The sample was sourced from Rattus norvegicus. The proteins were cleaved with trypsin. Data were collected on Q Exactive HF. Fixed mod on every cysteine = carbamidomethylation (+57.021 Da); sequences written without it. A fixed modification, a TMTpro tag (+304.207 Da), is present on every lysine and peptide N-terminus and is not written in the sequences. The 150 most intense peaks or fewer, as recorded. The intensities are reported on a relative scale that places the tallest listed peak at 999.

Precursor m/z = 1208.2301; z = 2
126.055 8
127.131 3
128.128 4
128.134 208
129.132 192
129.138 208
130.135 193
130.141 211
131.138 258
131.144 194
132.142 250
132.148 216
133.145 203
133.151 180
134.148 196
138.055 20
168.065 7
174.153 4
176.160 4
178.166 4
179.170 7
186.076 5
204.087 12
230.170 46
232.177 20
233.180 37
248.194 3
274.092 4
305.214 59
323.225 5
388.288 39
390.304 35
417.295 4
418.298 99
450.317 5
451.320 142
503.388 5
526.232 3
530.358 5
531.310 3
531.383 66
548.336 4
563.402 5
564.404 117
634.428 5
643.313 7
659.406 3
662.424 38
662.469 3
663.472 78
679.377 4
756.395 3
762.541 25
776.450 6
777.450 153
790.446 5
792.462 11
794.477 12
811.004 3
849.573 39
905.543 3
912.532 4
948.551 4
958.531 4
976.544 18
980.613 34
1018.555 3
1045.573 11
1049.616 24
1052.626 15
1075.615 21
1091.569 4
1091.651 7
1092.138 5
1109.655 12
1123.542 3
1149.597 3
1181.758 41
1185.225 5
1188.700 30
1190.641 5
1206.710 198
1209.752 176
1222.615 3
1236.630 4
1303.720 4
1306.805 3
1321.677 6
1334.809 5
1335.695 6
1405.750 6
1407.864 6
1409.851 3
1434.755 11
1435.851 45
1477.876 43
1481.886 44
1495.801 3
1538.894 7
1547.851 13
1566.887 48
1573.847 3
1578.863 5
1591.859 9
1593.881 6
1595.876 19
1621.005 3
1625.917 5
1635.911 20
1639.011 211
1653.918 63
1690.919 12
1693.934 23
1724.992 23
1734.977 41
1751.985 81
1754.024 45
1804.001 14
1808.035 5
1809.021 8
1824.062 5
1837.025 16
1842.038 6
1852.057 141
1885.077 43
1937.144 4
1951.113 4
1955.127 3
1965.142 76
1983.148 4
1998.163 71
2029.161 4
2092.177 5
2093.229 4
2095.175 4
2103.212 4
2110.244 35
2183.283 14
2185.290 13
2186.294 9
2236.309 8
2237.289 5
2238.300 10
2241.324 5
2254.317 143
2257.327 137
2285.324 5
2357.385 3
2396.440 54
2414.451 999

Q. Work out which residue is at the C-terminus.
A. K, that is, lysine.

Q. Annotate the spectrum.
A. {"451.320": "y1", "564.404": "y2", "663.472": "y3", "762.541": "y4", "849.573": "y5", "980.613": "y6", "1109.655": "y7", "1639.011": "y9", "1754.024": "y10", "1885.077": "y11", "1998.163": "y12", "418.298": "b1", "531.383": "b2", "662.424": "b3", "777.450": "b4", "1306.805": "b6", "1435.851": "b7", "1566.887": "b8", "1653.918": "b9", "1852.057": "b11", "1965.142": "b12", "1091.651": "y7-H2O", "1188.700": "y8-H2O", "1621.005": "y9-H2O", "811.004": "y9-H2O++", "1635.911": "b9-H2O", "1734.977": "b10-H2O", "390.304": "a1", "503.388": "a2", "634.428": "a3", "1538.894": "a8", "1625.917": "a9", "1824.062": "a11", "1937.144": "a12", "530.358": "KP internal", "548.336": "DK internal", "643.313": "PEMSVV internal", "659.406": "KPE internal", "679.377": "MDK internal", "790.446": "KPEM internal", "792.462": "LMDK internal", "305.214": "tag ion", "127.131": "reporter", "128.128": "reporter", "128.134": "reporter", "129.132": "reporter", "129.138": "reporter", "130.135": "reporter", "130.141": "reporter", "131.138": "reporter", "131.144": "reporter", "132.142": "reporter", "132.148": "reporter", "133.145": "reporter", "133.151": "reporter", "134.148": "reporter"}

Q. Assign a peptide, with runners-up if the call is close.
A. ILMDKPEMSVVLK
Confidence in the match: 99%

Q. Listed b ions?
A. b1, b2, b3, b4, b6, b7, b8, b9, b11 and b12.

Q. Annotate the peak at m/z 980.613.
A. m/z 980.613 is identified as y6, representing the last 6 residues (MSVVLK), charge 1+.

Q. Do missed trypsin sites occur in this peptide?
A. It has none.